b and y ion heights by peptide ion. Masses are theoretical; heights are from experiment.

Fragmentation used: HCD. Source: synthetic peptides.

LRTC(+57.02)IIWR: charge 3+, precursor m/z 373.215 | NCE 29
175.119 , 47 y1
237.645 , 4 y3^2+
266.139 , 3 b4^2+
270.192 , 12 b2
294.187 , 6 y4^2+
361.198 , 100 y2
371.240 , 12 b3
474.282 , 98 y3
502.777 , 10 y7^2+
531.271 , 84 b4
587.366 , 15 y4
644.355 , 26 b5

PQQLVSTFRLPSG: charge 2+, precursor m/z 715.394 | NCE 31
226.119 , 84 b2
260.124 , 24 y3
354.177 , 73 b3
373.208 , 5 y4
467.261 , 42 b4
529.309 , 15 y5
566.330 , 16 b5
585.835 , 7 b10^2+
653.362 , 3 b6
676.378 , 13 y6
677.878 , 3 b12^2+
777.425 , 17 y7
864.457 , 100 y8
963.526 , 77 y9
1057.579 , 5 b9
1076.610 , 45 y10
1170.663 , 7 b10
1204.668 , 66 y11
1332.727 , 4 y12

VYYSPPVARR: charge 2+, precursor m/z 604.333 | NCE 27
175.119 , 51 y1
263.139 , 83 b2
348.219 , 100 y6^2+
391.735 , 45 y7^2+
426.202 , 20 b3
473.267 , 75 y8^2+
513.234 , 17 b4
517.277 , 9 b9^2+
554.799 , 50 y9^2+
598.378 , 17 y5
695.431 , 78 y6
782.463 , 46 y7
945.526 , 47 y8
1033.547 , 36 b9

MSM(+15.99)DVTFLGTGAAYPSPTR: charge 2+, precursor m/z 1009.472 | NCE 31
175.119 , 5 y1
219.080 , 4 b2
366.115 , 4 b3
373.219 , 7 y3
460.251 , 4 y4
481.142 , 29 b4
557.304 , 50 y5
580.211 , 7 b5
681.258 , 3 b6
720.367 , 21 y6
791.405 , 14 y7
862.442 , 8 y8
919.463 , 24 y9
1020.511 , 21 y10
1077.532 , 100 y11
1190.616 , 48 y12
1337.685 , 32 y13
1438.733 , 61 y14
1537.801 , 6 y15
1652.828 , 4 y16

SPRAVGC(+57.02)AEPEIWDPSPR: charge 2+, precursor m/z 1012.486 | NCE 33
175.119 , 4 y1
185.092 , 1 b2
272.172 , 3 y2
341.193 , 2 b3
456.257 , 100 y4
870.447 , 2 y7
920.444 , 2 y16^2+
928.431 , 8 b9
1096.542 , 5 y9
1154.526 , 4 b11
1267.610 , 1 b12
1513.674 , 2 y13
1568.716 , 53 b14

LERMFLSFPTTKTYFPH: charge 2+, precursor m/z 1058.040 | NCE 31
156.077 , 35 y1
253.130 , 100 y2
399.235 , 4 b3
400.198 , 13 y3
563.261 , 4 y4
664.309 , 5 y5
776.913 , 5 b13^2+
790.428 , 6 b6
792.404 , 2 y6
858.445 , 6 b14^2+
858.926 , 3 y14^2+
877.460 , 6 b7
931.979 , 7 b15^2+
936.977 , 3 y15^2+
980.505 , 4 b16^2+
1024.528 , 23 b8
1091.552 , 7 y9
1222.629 , 4 b10
1323.677 , 8 b11
1451.771 , 6 b12
1552.819 , 4 b13
1715.883 , 6 b14
1862.951 , 10 b15

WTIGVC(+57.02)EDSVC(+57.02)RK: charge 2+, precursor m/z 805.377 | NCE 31
147.113 , 4 y1
288.134 , 40 b2
303.214 , 3 y2
458.240 , 10 b4
463.245 , 9 y3
527.226 , 17 y8^2+
557.308 , 8 b5
562.313 , 2 y4
576.760 , 9 y9^2+
605.271 , 42 y10^2+
649.345 , 29 y5
661.813 , 100 y11^2+
712.337 , 32 y12^2+
764.372 , 15 y6
893.415 , 22 y7
1053.445 , 79 y8
1152.514 , 21 y9
1209.535 , 85 y10
1322.619 , 36 y11
1423.667 , 6 y12